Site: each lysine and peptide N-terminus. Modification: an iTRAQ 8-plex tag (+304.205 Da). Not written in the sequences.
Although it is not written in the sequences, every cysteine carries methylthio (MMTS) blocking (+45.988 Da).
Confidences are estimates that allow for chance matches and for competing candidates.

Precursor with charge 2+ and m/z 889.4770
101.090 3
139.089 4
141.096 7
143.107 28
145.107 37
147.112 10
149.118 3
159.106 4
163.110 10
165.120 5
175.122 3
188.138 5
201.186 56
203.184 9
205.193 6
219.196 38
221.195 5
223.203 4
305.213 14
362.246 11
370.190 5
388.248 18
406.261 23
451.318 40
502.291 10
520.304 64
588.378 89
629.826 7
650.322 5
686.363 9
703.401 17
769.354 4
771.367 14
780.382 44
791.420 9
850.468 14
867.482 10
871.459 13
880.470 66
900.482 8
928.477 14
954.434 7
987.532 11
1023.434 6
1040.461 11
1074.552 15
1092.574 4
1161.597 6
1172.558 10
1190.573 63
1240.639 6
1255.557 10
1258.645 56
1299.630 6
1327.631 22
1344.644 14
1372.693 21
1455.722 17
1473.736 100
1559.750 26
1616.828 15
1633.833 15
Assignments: {"y2": 588.378, "parent-18^2+": 880.470, "b2": 520.304, "b8": 1190.573, "y8": 1258.645, "y1": 451.318, "b1": 406.261, "b9": 1327.631, "y9": 1372.693, "y3": 703.401, "y6": 1074.552, "y4": 850.468, "intact tag": 305.213, "b6": 928.477, "y5": 987.532, "b2-18": 502.291, "b8-18": 1172.558, "b5": 791.420, "a6": 900.482, "y8^2+": 629.826, "y8-18": 1240.639, "y7": 1161.597, "a9": 1299.630}
Best candidate: TNPSSHFDHK [secure]
PTMs: only the fixed ones | Molecular formula: C64[13C]14H120N22[15N]2O23 | Calculated monoisotopic mass: 1776.9369 Da | Error: +1.5 ppm | Protein match: glucan endo-1,3-beta-D-glucosidase (Lalb_Chr02g0158391, A0A6A4R2G9) | Observed mass: 1776.939 Da

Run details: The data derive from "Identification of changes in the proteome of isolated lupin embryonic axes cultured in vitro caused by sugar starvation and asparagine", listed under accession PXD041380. Species in the dataset: Lupinus albus and Lupinus mutabilis. Sample conditions: material: embryonic axes; time: 96 h in vitro culture; medium: Heller medium. Enzyme used for proteolysis: trypsin. MS used: Q Exactive.